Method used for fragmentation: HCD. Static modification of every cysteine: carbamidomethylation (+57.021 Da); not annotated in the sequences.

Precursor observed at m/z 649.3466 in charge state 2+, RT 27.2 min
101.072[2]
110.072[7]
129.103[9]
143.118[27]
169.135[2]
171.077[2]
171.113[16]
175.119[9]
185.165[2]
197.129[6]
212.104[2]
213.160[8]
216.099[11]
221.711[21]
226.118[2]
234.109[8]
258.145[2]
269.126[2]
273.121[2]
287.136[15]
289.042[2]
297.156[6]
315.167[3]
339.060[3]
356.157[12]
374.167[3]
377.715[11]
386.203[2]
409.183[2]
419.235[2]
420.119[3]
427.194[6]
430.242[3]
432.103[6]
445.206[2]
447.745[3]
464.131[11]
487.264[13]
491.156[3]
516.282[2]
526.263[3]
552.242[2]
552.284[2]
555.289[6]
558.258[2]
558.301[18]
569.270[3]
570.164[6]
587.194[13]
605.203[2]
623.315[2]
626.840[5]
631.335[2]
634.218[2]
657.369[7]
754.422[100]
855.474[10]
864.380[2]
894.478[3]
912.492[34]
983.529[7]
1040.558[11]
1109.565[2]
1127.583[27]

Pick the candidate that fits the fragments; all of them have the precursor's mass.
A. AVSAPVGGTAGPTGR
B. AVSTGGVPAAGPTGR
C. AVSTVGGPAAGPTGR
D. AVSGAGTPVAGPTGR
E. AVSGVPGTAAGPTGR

D fits best. The counts of b and y ions that match are 8 for A, 9 for B, 9 for C, 16 for D and 10 for E.

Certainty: near certain, 99%
What each peak is:
- a2, 143.118
- internal PV-CO, 169.135
- b2, 171.113
- y1, 175.119
- internal PV, 197.129
- internal SGA, 216.099
- internal AGP, 226.118
- b3, 258.145
- internal SGAG, 273.121
- internal GAGT, 287.136
- b4-H2O, 297.156
- b4, 315.167
- y8++, 377.715
- b5, 386.203
- y9-H2O++, 419.235
- y4, 430.242
- y10-H2O++, 447.745
- y5, 487.264
- b7-H2O, 526.263
- y13-H2O++, 555.289
- y6, 558.301
- b8-H2O, 623.315
- y7, 657.369
- y8, 754.422
- y9, 855.474
- y10-H2O, 894.478
- y10, 912.492
- y11, 983.529
- y12, 1040.558
- y13-H2O, 1109.565
- y13, 1127.583